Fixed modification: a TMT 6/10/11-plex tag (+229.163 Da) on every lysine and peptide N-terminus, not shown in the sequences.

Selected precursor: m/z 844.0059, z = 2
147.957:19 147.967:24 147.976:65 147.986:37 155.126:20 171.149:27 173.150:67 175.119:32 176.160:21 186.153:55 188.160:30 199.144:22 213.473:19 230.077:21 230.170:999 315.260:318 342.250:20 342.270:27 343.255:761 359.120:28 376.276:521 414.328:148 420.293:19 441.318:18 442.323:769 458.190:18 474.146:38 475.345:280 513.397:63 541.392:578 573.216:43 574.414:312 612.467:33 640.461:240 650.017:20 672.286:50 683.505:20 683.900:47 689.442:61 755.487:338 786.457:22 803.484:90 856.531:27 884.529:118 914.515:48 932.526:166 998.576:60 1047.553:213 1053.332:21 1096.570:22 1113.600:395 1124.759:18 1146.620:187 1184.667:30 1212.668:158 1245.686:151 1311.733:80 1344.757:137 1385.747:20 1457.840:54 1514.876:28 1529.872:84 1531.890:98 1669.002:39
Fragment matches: 376.276 -> y1 +K, 475.345 -> y2 +V, 574.414 -> y3 +V, 689.442 -> y4 +D, 803.484 -> y5 +N, 932.526 -> y6 +E, 1047.553 -> y7 +D, 1146.620 -> y8 +V, 1245.686 -> y9 +V, 1344.757 -> y10 +V, 343.255 -> b1 +L, 442.323 -> b2 +V, 541.392 -> b3 +V, 640.461 -> b4 +V, 755.487 -> b5 +D, 884.529 -> b6 +E, 998.576 -> b7 +N, 1113.600 -> b8 +D, 1212.668 -> b9 +V, 1311.733 -> b10 +V, 786.457 -> y5-NH3, 914.515 -> y6-H2O, 1096.570 -> b8-NH3, 315.260 -> a1, 414.328 -> a2, 513.397 -> a3, 612.467 -> a4, 856.531 -> a6, 1184.667 -> a9, 171.149 -> int(VV-CO), 199.144 -> int(VV), 230.077 -> int(ND), 359.120 -> int(DEN), 458.190 -> int(VDEN), 474.146 -> int(DEND), 230.170 -> intact tag
Best hit: LVVVDENDVVK
Confidence: 0.99
Molecular formula: C70[13C]8H133N15[15N]2O23
Theoretical neutral mass: 1685.9969 Da
Share of listed intensity explained: 88%
Bonds covered: 10 of 10
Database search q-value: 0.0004
Protein: 5'-AMP-activated protein kinase subunit gamma-1 (PRKAG1, A0A8I3PK33)
Location: 327-337
Neutral mass: 1685.997 Da

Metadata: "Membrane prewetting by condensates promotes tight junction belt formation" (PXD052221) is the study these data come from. The biological material was derived from Canis lupus familiaris. Time-resolved APEX2 proximity proteomics of ZO-1 in MDCK-II cells after a calcium switch, to follow how tight junction composition changes during belt assembly. Samples are compared with the calcium-depleted state (time zero) using TMT10plex labelling. Conditions of this sample: strain: MDCK-II. Digestion enzyme: trypsin. Instrument used: Orbitrap Fusion Lumos.